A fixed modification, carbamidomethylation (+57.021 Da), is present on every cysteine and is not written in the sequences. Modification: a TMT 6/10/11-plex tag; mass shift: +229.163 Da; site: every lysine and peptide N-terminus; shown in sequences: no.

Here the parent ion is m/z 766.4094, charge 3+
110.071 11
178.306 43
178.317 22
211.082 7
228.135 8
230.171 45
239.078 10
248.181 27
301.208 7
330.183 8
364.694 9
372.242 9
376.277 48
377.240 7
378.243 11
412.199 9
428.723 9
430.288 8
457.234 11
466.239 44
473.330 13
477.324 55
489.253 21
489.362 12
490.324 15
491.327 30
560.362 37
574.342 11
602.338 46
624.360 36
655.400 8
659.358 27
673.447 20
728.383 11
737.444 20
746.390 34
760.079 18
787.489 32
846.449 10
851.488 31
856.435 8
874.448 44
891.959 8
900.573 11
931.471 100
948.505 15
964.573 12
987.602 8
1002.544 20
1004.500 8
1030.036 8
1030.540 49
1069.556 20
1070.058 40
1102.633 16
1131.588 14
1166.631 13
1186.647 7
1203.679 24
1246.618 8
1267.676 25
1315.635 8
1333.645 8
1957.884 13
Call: DSGIGSQGVTN(+0.98)SINLM(+15.99)TK
Estimated confidence: confident, 98%
Modifications: deamidation on N11 and oxidation on M16 | Formula: C90[13C]8H167N23[15N]2O35S | Matched intensity: 65% | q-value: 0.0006 | Observed mass: 2296.206 Da | Residues the ladder does not order: D1-G3
Peaks accounted for:
110.071 11 unknown
178.306 43 unknown
178.317 22 unknown
211.082 7 unknown
228.135 8 int. IN
230.171 45 intact tag
239.078 10 unknown
248.181 27 unknown
301.208 7 unknown
330.183 8 unknown
364.694 9 unknown
372.242 9 unknown
376.277 48 y1+
377.240 7 unknown
378.243 11 unknown
412.199 9 unknown
428.723 9 unknown
430.288 8 unknown
457.234 11 unknown
466.239 44 unknown
473.330 13 unknown
477.324 55 y2+
489.253 21 b3+
489.362 12 unknown
490.324 15 unknown
491.327 30 unknown
560.362 37 y3-CH4SO+
574.342 11 a4+
602.338 46 b4+
624.360 36 y3+
655.400 8 unknown
659.358 27 b5+
673.447 20 y4-CH4SO+
728.383 11 b6-H2O+
737.444 20 y4+
746.390 34 b6+
760.079 18 unknown
787.489 32 y5-CH4SO+
846.449 10 a7+
851.488 31 y5+
856.435 8 b7-H2O+
874.448 44 b7+
891.959 8 unknown
900.573 11 y6-CH4SO+
931.471 100 b8+
948.505 15 unknown
964.573 12 y6+
987.602 8 y7-CH4SO+
1002.544 20 a9+
1004.500 8 unknown
1030.036 8 unknown
1030.540 49 b9+
1069.556 20 unknown
1070.058 40 unknown
1102.633 16 y8-CH4SO+
1131.588 14 b10+
1166.631 13 y8+
1186.647 7 unknown
1203.679 24 y9-CH4SO+
1246.618 8 b11+
1267.676 25 y9+
1315.635 8 b12-H2O+
1333.645 8 b12+
1957.884 13 unknown

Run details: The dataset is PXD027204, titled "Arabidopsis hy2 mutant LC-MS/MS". Species of origin: Arabidopsis thaliana. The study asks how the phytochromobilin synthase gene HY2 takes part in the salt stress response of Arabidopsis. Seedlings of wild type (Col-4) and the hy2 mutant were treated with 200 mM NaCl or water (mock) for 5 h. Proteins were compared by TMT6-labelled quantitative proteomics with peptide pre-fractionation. Recorded for this sample: strain: Col-4; material: seedlings; genotype: wild type; medium: half-strength Murashige and Skoog, 1% sucrose, agar; fraction: 5. Peptides were produced with trypsin as the protease. Fragmentation: HCD; instrument: Orbitrap Fusion Lumos.